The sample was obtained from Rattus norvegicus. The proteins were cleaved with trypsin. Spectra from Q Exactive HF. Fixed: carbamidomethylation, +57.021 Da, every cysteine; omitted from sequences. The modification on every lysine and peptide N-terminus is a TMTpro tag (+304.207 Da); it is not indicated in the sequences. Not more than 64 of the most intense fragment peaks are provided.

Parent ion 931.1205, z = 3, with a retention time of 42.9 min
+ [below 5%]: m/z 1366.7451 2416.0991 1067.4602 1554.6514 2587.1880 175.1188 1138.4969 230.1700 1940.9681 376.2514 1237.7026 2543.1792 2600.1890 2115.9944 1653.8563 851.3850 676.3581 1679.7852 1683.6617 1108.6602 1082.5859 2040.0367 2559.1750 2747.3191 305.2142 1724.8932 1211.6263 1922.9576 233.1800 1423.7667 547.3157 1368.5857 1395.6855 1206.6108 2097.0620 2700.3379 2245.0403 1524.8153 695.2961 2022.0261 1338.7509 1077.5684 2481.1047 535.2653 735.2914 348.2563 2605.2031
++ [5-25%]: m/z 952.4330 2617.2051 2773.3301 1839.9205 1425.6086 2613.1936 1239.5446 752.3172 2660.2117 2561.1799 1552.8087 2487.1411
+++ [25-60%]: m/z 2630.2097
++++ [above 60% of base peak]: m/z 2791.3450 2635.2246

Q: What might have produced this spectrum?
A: AGNEKEEGETADTVGCCSLR
Estimated probability: 99%

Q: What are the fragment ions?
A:
m/z 175.12: y1
m/z 535.27: y4
m/z 695.30: y5
m/z 752.32: y6
m/z 851.39: y7
m/z 952.43: y8
m/z 1067.46: y9
m/z 1138.50: y10
m/z 1239.54: y11
m/z 1368.59: y12
m/z 1425.61: y13
m/z 1554.65: y14
m/z 2115.99: y16
m/z 2245.04: y17
m/z 2416.10: y19
m/z 376.25: b1
m/z 547.32: b3
m/z 676.36: b4
m/z 1108.66: b5
m/z 1237.70: b6
m/z 1366.75: b7
m/z 1423.77: b8
m/z 1552.81: b9
m/z 1653.86: b10
m/z 1724.89: b11
m/z 1839.92: b12
m/z 1940.97: b13
m/z 2040.04: b14
m/z 2097.06: b15
m/z 735.29: y6-NH3
m/z 1922.96: b13-H2O
m/z 2022.03: b14-H2O
m/z 2487.14: b18-NH3
m/z 2600.19: b19-NH3
m/z 348.26: a1
m/z 1338.75: a7
m/z 1524.82: a9
m/z 2791.35: p
m/z 305.21: intact tag

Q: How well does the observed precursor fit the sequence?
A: The calculated m/z is 931.1209, so the error is -0.5 ppm.